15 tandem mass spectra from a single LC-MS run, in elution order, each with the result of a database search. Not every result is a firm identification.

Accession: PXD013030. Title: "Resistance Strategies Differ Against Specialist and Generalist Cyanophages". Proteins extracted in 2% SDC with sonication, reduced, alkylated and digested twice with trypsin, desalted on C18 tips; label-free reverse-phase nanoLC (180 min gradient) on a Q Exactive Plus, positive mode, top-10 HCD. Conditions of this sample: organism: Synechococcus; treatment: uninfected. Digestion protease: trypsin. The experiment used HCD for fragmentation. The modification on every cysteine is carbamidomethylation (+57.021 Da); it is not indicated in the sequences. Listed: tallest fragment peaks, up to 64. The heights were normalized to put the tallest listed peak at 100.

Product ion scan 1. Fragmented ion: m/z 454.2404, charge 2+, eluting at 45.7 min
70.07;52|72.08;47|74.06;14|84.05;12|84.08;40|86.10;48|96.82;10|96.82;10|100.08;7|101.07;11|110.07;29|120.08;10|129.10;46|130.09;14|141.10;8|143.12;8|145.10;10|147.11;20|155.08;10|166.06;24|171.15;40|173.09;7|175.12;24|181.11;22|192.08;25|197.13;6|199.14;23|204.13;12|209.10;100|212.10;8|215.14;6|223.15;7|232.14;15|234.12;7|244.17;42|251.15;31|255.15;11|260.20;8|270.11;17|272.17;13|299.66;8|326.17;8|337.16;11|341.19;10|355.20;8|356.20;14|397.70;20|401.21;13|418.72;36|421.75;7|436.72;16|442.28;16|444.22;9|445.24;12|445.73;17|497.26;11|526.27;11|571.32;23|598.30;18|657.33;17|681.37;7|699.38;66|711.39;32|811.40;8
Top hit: AHQEGLPR
Certainty: 99%
PTMs: none | Error: -1.0 ppm | Intensity explained: 41% | Order not shown by the fragments: G5-L6
Annotation: 70.07 -> Imm-P; 84.05 -> Imm-E-H2O; 86.10 -> Imm-L/I; 101.07 -> Imm-Q; 110.07 -> Imm-H; 175.12 -> y1; 181.11 -> a2; 209.10 -> b2; 255.15 -> y2-NH3; 272.17 -> y2; 337.16 -> b3; 341.19 -> y6-H2O++; 418.72 -> y7++; 442.28 -> y4; 445.73 -> p-NH3++; 571.32 -> y5; 681.37 -> y6-H2O; 699.38 -> y6

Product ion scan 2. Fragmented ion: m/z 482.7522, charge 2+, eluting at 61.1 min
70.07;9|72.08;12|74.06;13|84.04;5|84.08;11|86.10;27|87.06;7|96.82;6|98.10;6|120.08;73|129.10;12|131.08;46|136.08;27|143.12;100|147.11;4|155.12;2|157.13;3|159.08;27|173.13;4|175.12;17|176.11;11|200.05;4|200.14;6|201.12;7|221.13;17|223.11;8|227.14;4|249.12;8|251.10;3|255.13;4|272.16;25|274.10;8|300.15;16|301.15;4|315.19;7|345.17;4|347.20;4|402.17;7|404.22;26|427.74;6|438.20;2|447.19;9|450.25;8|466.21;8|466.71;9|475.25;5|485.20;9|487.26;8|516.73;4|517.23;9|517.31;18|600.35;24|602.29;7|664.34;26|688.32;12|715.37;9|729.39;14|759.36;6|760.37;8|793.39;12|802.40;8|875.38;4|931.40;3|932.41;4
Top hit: unidentified

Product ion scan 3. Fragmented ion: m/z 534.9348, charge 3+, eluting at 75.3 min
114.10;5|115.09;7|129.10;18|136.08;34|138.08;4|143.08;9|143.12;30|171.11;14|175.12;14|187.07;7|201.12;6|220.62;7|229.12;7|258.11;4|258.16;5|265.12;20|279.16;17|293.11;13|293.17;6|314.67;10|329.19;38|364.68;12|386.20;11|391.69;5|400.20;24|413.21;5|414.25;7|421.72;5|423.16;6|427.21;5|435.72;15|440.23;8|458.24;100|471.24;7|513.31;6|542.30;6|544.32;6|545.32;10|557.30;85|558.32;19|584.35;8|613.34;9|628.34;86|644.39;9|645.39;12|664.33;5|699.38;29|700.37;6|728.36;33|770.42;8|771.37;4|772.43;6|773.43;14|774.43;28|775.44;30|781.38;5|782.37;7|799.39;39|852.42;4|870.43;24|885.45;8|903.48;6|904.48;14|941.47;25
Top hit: no confident match

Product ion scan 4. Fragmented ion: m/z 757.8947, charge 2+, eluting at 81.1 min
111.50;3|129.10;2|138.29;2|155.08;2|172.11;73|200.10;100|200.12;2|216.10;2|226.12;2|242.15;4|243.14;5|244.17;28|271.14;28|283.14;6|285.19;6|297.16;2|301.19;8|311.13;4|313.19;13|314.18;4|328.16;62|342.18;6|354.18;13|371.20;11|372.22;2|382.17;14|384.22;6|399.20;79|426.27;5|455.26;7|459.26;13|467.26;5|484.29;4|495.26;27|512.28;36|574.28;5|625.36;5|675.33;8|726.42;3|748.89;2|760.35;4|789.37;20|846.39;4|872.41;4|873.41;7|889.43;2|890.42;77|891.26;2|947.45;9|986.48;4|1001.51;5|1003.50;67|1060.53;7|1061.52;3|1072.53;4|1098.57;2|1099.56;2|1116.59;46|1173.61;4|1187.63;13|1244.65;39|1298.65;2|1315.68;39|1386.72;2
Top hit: no peptide assigned

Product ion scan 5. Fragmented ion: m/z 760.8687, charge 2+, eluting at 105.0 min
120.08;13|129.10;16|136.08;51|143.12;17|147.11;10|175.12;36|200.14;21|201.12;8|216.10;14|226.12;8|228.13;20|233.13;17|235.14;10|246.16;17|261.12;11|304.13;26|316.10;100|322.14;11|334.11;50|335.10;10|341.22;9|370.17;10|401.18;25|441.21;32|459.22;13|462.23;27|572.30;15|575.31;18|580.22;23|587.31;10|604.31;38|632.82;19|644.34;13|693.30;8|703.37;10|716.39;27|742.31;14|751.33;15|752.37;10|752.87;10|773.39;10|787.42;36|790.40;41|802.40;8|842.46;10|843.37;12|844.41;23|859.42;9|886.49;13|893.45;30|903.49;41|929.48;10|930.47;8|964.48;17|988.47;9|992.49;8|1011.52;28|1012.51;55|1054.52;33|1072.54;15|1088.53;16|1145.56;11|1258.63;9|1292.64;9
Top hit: not identified

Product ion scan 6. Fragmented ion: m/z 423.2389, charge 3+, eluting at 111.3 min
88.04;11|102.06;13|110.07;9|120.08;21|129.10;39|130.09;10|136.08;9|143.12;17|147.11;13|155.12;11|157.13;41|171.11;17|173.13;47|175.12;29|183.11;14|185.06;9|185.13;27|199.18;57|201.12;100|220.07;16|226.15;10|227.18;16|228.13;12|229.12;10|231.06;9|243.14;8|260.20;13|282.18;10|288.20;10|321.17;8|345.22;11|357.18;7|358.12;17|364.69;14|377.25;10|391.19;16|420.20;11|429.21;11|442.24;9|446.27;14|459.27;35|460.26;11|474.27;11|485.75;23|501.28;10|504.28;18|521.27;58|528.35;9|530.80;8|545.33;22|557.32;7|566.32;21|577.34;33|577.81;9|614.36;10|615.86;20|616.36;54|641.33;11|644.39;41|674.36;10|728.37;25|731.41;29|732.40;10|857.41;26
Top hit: LLALESHLSER
Certainty: 99%
PTMs: none | Error: +1.3 ppm | Intensity explained: 28% | Order not shown by the fragments: S9-E10
Annotation: 102.06 -> Imm-E; 110.07 -> Imm-H; 175.12 -> y1; 199.18 -> a2; 227.18 -> b2; 321.17 -> y5++; 364.69 -> y6++; 391.19 -> y3; 420.20 -> y7-H2O++; 429.21 -> y7++; 485.75 -> y8++; 504.28 -> y4; 521.27 -> y9++; 577.81 -> y10++; 641.33 -> y5; 728.37 -> y6; 857.41 -> y7

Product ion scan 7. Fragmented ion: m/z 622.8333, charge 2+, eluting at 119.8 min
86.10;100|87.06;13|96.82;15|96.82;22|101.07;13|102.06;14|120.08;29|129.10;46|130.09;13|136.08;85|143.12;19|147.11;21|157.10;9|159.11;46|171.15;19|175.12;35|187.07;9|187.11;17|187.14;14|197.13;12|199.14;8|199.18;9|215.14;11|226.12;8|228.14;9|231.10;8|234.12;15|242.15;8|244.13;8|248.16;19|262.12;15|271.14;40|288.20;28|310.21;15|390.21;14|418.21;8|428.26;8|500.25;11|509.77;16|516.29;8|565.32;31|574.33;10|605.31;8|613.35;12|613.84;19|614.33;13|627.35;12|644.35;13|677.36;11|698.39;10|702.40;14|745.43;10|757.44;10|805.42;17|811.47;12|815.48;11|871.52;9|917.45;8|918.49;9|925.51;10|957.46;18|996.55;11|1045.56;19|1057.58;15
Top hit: DRLDSAIGEIR
Certainty: 35%
Also possible: anything else [65%]
Annotation: 86.10 -> Imm-L/I; 102.06 -> Imm-E; 175.12 -> y1; 242.15 -> AIG internal; 288.20 -> y2; 500.25 -> b4; 565.32 -> y10++; 745.43 -> y7; 957.46 -> b9
Likely co-fragmented peptide: LRLEDAINATK/2 at m/z 622.35, with 147.11 -> y1; 248.16 -> y2; 627.35 -> b5; 811.47 -> b7; 925.51 -> b8; 996.55 -> b9

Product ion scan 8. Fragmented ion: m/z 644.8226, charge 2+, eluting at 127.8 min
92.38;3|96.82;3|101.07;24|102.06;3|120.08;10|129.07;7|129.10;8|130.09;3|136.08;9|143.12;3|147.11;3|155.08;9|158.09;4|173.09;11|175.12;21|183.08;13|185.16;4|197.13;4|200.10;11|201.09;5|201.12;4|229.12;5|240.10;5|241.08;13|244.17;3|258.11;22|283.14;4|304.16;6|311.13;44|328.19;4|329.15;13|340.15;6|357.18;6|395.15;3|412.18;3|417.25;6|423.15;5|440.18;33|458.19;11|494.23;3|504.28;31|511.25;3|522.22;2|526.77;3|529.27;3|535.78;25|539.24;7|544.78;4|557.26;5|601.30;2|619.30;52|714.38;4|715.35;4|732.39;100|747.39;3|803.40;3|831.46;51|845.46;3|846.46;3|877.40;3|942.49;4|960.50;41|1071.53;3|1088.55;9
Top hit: EAQEVLDSLER
Certainty: 99%
PTMs: none | Error: -0.0 ppm | Intensity explained: 82% | Order not shown by the fragments: E1-A2
Annotation: 101.07 -> Imm-Q; 102.06 -> a1; 158.09 -> y1-NH3; 173.09 -> a2; 175.12 -> y1; 183.08 -> b2-H2O; 200.10 -> AQ internal; 201.09 -> b2; 201.12 -> SL internal; 229.12 -> EV internal; 240.10 -> QE-H2O internal; 258.11 -> QE internal; 304.16 -> y2; 311.13 -> b3-H2O; 328.19 -> VLD internal; 329.15 -> b3; 357.18 -> QEV internal; 417.25 -> y3; 440.18 -> b4-H2O; 458.19 -> b4; 504.28 -> y4; 535.78 -> y9-H2O++; 539.24 -> b5-H2O; 544.78 -> y9++; 557.26 -> b5; 601.30 -> y5-H2O; 619.30 -> y5; 714.38 -> y6-H2O; 715.35 -> y6-NH3; 732.39 -> y6; 831.46 -> y7; 942.49 -> y8-H2O; 960.50 -> y8; 1071.53 -> y9-NH3; 1088.55 -> y9

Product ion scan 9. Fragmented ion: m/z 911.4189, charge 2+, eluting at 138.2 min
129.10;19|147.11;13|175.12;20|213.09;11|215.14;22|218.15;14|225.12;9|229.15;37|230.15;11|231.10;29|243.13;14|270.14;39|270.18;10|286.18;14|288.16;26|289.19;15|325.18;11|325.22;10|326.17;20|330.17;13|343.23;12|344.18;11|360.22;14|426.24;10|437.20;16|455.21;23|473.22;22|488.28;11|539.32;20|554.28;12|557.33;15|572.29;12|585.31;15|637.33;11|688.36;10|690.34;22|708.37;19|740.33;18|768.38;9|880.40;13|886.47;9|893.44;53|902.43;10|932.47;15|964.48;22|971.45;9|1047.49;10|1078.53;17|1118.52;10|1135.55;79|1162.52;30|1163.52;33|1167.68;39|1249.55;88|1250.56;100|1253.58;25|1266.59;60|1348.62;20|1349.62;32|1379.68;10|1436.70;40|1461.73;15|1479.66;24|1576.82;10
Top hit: unidentified

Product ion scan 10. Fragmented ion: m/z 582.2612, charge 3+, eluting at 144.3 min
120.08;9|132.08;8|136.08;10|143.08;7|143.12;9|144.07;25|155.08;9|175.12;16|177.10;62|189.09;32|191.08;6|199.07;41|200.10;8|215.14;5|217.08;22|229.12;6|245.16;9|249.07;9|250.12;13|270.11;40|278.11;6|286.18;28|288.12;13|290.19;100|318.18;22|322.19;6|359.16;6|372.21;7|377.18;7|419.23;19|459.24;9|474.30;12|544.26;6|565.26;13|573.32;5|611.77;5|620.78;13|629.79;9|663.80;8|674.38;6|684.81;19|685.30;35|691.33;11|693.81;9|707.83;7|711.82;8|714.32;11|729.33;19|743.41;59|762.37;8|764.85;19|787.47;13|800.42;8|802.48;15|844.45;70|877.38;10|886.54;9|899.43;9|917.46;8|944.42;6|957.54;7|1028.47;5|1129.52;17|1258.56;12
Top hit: no confident match

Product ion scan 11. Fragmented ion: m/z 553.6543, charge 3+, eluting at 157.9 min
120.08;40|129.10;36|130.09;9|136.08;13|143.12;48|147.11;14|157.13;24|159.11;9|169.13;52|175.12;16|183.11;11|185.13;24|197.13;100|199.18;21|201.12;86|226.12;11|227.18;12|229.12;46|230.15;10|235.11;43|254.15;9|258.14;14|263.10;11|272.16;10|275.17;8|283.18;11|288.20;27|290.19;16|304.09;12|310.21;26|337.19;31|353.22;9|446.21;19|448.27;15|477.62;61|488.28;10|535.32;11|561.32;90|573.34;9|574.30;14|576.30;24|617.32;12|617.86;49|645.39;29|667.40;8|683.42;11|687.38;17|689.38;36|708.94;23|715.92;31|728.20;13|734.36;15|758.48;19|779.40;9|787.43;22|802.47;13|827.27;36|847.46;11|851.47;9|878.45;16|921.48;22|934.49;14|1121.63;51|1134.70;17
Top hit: VEPVIPEHLSAVLQK
Certainty: 99%
PTMs: none | Error: +0.5 ppm | Intensity explained: 40% | Order not shown by the fragments: V1-E2, P6-E7, S10-L13
Annotation: 129.10 -> y1-H2O; 130.09 -> y1-NH3; 147.11 -> y1; 201.12 -> a2; 229.12 -> b2; 254.15 -> LSA-H2O internal; 258.14 -> y2-NH3; 272.16 -> LSA internal; 275.17 -> y2; 310.21 -> PVI internal; 448.27 -> y8++; 477.62 -> y13+++; 561.32 -> y10++; 617.86 -> y11++; 645.39 -> y6; 667.40 -> y12++; 715.92 -> y13++; 758.48 -> y7; 1121.63 -> y10

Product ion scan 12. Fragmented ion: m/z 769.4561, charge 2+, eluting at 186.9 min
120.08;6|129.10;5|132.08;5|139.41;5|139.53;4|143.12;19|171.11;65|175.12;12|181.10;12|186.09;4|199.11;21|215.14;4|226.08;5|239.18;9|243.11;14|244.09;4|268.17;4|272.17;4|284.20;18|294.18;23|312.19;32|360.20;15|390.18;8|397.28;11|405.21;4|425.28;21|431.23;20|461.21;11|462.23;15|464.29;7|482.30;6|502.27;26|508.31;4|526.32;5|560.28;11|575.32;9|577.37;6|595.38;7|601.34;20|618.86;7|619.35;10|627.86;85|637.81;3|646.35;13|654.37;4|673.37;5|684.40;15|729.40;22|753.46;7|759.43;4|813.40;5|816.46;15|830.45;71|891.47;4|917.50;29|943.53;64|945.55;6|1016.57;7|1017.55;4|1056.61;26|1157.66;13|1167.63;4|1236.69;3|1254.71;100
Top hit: AVIPTIITQVAAGQR
Certainty: 99%
PTMs: none | Error: -0.7 ppm | Intensity explained: 75% | Order not shown by the fragments: A1-V2, G13-Q14
Annotation: 143.12 -> a2; 171.11 -> b2; 175.12 -> y1; 181.10 -> PT-H2O internal; 186.09 -> GQ internal; 199.11 -> PT internal; 215.14 -> TI internal; 284.20 -> b3; 294.18 -> IPT-H2O internal; 312.19 -> IPT internal; 360.20 -> y3; 425.28 -> IPTI internal; 431.23 -> y4; 464.29 -> b5-H2O; 482.30 -> b5; 502.27 -> y5; 526.32 -> PTIIT internal; 577.37 -> b6-H2O; 595.38 -> b6; 601.34 -> y6; 618.86 -> y12-H2O++; 619.35 -> y12-NH3++; 627.86 -> y12++; 684.40 -> y13++; 729.40 -> y7; 830.45 -> y8; 943.53 -> y9; 1056.61 -> y10; 1157.66 -> y11; 1254.71 -> y12

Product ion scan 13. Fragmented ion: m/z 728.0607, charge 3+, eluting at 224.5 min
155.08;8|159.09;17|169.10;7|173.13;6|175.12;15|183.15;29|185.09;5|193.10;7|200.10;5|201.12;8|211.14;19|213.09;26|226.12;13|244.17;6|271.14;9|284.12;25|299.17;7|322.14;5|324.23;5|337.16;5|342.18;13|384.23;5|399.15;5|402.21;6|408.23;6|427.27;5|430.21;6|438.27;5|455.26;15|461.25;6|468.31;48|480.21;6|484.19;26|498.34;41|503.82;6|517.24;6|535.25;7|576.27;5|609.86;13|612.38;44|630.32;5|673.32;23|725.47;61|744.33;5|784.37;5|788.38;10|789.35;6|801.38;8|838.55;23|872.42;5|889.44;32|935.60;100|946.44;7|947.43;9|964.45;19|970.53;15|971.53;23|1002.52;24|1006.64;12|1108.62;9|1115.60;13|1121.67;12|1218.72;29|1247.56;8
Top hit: ATAWSLGNYPDAPILNPLIR
Certainty: 99%
PTMs: none | Error: +0.9 ppm | Intensity explained: 67% | Order not shown by the fragments: A1-W4, G7-N8, P17-I19
Annotation: 155.08 -> b2-H2O; 159.09 -> Imm-W; 169.10 -> AP internal; 173.13 -> SL-CO internal; 175.12 -> y1; 183.15 -> PI-CO internal; 185.09 -> PD-CO internal; 201.12 -> SL internal; 211.14 -> PI internal; 213.09 -> PD internal; 226.12 -> b3-H2O; 284.12 -> PDA internal; 324.23 -> PIL internal; 430.21 -> b4; 438.27 -> PILN internal; 468.31 -> y8++; 498.34 -> y4; 503.82 -> y9++; 517.24 -> b5; 609.86 -> y11++; 612.38 -> y5; 630.32 -> b6; 725.47 -> y6; 784.37 -> b8-NH3; 801.38 -> b8; 838.55 -> y7; 935.60 -> y8; 946.44 -> b9-H2O; 947.43 -> b9-NH3; 964.45 -> b9; 1006.64 -> y9; 1121.67 -> y10; 1218.72 -> y11; 1247.56 -> b12
Likely co-fragmented peptide: AAAGALITNTNSQPK/2 at m/z 728.89, with 244.17 -> y2; 271.14 -> b4; 342.18 -> b5; 455.26 -> b6; 889.44 -> y8; 1002.52 -> y9; 1115.60 -> y10

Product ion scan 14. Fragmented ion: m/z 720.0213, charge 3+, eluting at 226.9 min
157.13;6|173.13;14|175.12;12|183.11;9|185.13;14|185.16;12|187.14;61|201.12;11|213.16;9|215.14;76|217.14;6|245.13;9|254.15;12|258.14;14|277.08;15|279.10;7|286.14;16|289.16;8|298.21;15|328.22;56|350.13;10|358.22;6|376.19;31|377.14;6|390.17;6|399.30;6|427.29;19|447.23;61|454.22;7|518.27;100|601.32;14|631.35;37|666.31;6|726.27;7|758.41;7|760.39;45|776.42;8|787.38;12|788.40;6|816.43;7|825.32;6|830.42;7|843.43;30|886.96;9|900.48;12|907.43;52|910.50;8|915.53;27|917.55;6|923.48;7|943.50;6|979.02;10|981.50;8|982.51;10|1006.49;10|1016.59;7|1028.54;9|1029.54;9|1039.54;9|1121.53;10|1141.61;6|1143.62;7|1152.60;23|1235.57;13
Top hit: TLLVYDAFNDVM(ox)ELAASNR
Certainty: 99%
PTMs: oxidation on M12 | Error: +0.4 ppm | Intensity explained: 68% | Order not shown by the fragments: T1-L2, Y5-A7
Annotation: 157.13 -> LA-CO internal; 175.12 -> y1; 185.13 -> LA internal; 185.16 -> LV-CO internal; 187.14 -> a2; 213.16 -> LV internal; 215.14 -> b2; 277.08 -> M(ox)E internal; 279.10 -> YD internal; 289.16 -> y2; 328.22 -> b3; 350.13 -> YDA internal; 376.19 -> y3; 377.14 -> FND internal; 390.17 -> M(ox)EL internal; 399.30 -> a4; 427.29 -> b4; 447.23 -> y4; 454.22 -> y8++; 518.27 -> y5; 631.35 -> y6; 758.41 -> b7-H2O; 760.39 -> y7; 776.42 -> b7; 843.43 -> y8-CH4SO; 907.43 -> y8; 923.48 -> b8; 1006.49 -> y9; 1121.53 -> y10; 1235.57 -> y11

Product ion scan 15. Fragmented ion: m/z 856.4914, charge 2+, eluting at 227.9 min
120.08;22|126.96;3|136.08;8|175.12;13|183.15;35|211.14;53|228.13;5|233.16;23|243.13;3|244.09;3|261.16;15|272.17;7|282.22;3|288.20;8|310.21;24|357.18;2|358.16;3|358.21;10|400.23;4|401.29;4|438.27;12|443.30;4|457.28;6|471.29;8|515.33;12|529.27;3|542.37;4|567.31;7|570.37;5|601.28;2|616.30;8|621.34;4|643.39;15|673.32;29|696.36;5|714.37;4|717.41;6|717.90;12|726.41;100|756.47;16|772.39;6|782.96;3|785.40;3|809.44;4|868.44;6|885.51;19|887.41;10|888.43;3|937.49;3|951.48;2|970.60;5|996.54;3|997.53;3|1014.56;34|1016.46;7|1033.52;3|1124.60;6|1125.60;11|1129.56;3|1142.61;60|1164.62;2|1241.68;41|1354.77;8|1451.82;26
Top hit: FLPLVQEELQNLLR
Certainty: 99%
PTMs: none | Error: +0.8 ppm | Intensity explained: 82% | Order not shown by the fragments: none
Annotation: 120.08 -> Imm-F; 175.12 -> y1; 183.15 -> LP-CO internal; 211.14 -> LP internal; 228.13 -> VQ internal; 233.16 -> a2; 243.13 -> EL internal; 261.16 -> b2; 288.20 -> y2; 310.21 -> PLV internal; 357.18 -> VQE internal; 358.21 -> b3; 401.29 -> y3; 438.27 -> PLVQ internal; 443.30 -> a4; 471.29 -> b4; 515.33 -> y4; 542.37 -> a5; 567.31 -> PLVQE internal; 570.37 -> b5; 621.34 -> y10++; 643.39 -> y5; 696.36 -> PLVQEE internal; 717.41 -> y12-H2O++; 717.90 -> y12-NH3++; 726.41 -> y12++; 756.47 -> y6; 782.96 -> y13++; 885.51 -> y7; 996.54 -> y8-H2O; 997.53 -> y8-NH3; 1014.56 -> y8; 1124.60 -> y9-H2O; 1125.60 -> y9-NH3; 1142.61 -> y9; 1241.68 -> y10; 1354.77 -> y11; 1451.82 -> y12